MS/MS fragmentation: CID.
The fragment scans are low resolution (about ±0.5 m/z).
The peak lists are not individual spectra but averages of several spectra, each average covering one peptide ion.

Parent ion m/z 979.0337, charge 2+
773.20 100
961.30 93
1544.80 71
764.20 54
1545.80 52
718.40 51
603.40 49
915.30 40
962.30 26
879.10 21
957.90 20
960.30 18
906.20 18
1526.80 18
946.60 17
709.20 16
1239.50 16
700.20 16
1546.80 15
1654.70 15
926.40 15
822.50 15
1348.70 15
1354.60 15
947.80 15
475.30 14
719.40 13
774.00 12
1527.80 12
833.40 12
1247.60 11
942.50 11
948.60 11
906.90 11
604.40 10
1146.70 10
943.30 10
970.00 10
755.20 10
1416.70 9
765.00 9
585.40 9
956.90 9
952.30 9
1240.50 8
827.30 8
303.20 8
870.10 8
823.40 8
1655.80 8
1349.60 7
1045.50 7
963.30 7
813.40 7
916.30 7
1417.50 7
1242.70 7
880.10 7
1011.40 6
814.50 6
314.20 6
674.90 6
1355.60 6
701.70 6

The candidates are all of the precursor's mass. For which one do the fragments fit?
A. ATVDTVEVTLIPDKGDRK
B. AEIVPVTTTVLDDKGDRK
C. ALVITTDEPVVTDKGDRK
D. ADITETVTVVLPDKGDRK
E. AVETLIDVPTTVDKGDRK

B fits best. Match counts for b and y ions: 10 for A, 22 for B, 9 for C, 9 for D and 9 for E.

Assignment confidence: confident
Fragment ions: 303.20 (y2), 314.20 (b3), 475.30 (y4), 585.40 (y5-H2O), 603.40 (y5), 604.40 (y5 isotope), 674.90 (y12 2+), 718.40 (y6), 719.40 (y6 isotope), 764.20 (y14-H2O 2+), 773.20 (y14 2+), 813.40 (y15-H2O 2+), 822.50 (y15 2+), 833.40 (y7), 870.10 (y16-H2O 2+), 879.10 (y16 2+), 906.20 (b17 2+), 946.60 (y8), 970.00 (precursor-H2O 2+), 1011.40 (b10), 1045.50 (y9), 1146.70 (y10), 1239.50 (b12), 1240.50 (b12 isotope), 1247.60 (y11), 1348.70 (y12), 1349.60 (y12 isotope), 1354.60 (b13), 1355.60 (b13 isotope), 1526.80 (y14-H2O), 1527.80 (y14-H2O isotope), 1544.80 (y14), 1545.80 (y14 isotope), 1654.70 (b16), 1655.80 (b16 isotope)